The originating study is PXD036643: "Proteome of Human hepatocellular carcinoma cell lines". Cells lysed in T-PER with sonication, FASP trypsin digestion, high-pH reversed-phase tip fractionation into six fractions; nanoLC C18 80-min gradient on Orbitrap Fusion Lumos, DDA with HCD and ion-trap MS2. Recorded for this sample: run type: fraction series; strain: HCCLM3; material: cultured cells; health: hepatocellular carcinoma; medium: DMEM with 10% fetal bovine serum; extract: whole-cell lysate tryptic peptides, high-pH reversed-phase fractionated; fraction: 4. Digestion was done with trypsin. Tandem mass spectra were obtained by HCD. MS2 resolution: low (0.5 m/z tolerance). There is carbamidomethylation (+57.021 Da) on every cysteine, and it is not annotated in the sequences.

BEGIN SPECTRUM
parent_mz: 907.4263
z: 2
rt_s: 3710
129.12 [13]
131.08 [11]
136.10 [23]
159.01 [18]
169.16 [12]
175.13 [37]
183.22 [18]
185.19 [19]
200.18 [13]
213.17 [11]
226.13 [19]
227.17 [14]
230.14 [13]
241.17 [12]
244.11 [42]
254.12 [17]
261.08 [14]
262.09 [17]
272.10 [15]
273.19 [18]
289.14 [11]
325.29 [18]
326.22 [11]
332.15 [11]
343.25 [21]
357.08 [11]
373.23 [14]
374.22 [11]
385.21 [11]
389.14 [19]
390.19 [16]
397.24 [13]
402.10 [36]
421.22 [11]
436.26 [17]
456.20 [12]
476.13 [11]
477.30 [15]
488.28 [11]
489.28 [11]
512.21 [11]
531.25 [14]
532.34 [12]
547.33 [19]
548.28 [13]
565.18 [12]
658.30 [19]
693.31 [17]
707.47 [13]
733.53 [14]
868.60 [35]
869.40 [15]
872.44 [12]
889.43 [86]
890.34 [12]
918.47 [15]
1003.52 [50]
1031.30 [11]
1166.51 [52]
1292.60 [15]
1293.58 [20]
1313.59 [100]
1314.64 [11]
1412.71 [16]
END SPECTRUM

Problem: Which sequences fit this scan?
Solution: SANEVFYNPVQEFNR (0.99)

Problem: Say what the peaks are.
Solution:
  1313.59 y10
  889.43 y7
  1166.51 y9
  1003.52 y8
  175.13 y1
  402.10 b4
  136.10 imm(Y)
  273.19 b3
  159.01 b2
  436.26 y3
  693.31 y5
  1412.71 y11
  272.10 y2-NH3
  565.18 y4
  872.44 y7-NH3
  890.34 y7 isotope
  289.14 y2
  131.08 a2
  1314.64 y10 isotope
  385.21 b4-NH3

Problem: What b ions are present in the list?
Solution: b2, b3 and b4.

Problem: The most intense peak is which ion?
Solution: At m/z 1313.59: y10, corresponding to the last 10 residues (FYNPVQEFNR), charge 1+.